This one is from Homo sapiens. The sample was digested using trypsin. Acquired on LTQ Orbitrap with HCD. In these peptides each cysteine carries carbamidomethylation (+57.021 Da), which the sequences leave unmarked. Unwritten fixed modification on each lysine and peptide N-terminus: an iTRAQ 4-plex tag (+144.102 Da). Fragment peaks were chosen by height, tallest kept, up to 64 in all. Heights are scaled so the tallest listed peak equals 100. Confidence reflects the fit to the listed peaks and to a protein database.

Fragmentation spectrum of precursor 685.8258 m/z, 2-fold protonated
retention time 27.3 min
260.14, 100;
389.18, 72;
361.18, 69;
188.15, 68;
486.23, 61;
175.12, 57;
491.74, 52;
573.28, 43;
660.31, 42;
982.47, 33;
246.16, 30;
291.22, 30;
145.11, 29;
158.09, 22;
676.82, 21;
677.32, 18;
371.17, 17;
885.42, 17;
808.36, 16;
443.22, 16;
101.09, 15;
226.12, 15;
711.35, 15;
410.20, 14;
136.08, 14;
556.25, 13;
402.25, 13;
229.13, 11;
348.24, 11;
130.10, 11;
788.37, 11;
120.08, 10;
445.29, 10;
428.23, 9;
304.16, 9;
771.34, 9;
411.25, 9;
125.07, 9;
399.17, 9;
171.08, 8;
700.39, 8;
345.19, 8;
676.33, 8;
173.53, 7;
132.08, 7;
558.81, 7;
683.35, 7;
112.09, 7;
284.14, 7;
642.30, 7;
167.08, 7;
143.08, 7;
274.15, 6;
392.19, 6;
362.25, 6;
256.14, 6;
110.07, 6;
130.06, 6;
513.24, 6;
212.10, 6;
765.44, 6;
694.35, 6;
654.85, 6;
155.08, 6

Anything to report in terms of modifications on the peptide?
None to report.

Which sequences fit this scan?
DEPPQSPWDR
Probability correct: 0.99

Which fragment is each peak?
175.12 y1 | 573.28 y4 | 660.31 y5 | 788.37 y6 | 885.42 y7 | 443.22 y7²⁺ | 982.47 y8 | 491.74 y8²⁺ | 260.14 b1 | 389.18 b2 | 486.23 b3 | 711.35 b5 | 158.09 y1-NH3 | 556.25 y4-NH3 | 642.30 y5-H2O | 771.34 y6-NH3 | 371.17 b2-H2O | 361.18 a2 | 683.35 a5 | 676.82 precursor-H2O²⁺ | 677.32 precursor-NH3²⁺ | 226.12 int PQ | 256.14 int PW-CO | 284.14 int PW | 399.17 int PWD | 410.20 int PPQS | 112.09 immonium R-NH3 | 145.11 whole tag

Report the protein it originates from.
Apolipoprotein A-I (APOA1, P02647), residues 25 to 34.

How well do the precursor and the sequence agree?
Theory gives m/z 685.8265; the error is then -1.0 ppm.